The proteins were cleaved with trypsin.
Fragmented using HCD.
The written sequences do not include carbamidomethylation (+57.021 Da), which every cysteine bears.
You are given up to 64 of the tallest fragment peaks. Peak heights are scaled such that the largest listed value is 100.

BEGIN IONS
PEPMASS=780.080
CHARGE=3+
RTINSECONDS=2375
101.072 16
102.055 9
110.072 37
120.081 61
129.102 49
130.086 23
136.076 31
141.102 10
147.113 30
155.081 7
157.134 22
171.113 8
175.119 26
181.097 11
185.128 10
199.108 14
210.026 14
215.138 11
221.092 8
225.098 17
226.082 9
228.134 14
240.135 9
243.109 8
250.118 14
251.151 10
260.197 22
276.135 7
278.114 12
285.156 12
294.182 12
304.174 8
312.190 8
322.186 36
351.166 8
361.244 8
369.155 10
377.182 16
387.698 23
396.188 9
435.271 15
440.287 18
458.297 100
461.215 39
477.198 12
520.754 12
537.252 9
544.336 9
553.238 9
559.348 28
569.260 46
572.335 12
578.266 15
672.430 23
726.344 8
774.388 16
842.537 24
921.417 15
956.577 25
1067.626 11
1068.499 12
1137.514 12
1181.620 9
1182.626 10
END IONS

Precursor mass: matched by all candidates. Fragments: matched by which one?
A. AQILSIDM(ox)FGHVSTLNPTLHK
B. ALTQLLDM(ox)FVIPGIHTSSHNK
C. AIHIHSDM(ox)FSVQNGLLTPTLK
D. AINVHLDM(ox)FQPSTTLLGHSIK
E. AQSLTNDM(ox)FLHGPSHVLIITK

Candidate C. The b and y ions that match come to 1 for A, 2 for B, 18 for C, 3 for D and 3 for E.

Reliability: near certain
Annotation: 147.113 y1 | 260.197 y2 | 361.244 y3 | 458.297 y4 | 559.348 y5 | 672.430 y6 | 842.537 y8 | 956.577 y9 | 185.128 b2 | 322.186 b3 | 435.271 b4 | 572.335 b5 | 774.388 b7 | 387.698 b7++ | 921.417 b8 | 461.215 b8++ | 1068.499 b9 | 578.266 b10++ | 129.102 y1-H2O | 130.086 y1-NH3 | 440.287 y4-H2O | 304.174 b3-H2O | 1137.514 b10-H2O | 569.260 b10-H2O++ | 157.134 a2 | 544.336 a5 | 171.113 int GL | 181.097 int TP-H2O | 199.108 int TP | 215.138 int LT | 225.098 int HS | 228.134 int VQ | 243.109 int QN | 251.151 int IH | 285.156 int NGL | 294.182 int LTP-H2O | 312.190 int LTP | 101.072 immonium Q | 110.072 immonium H | 120.081 immonium F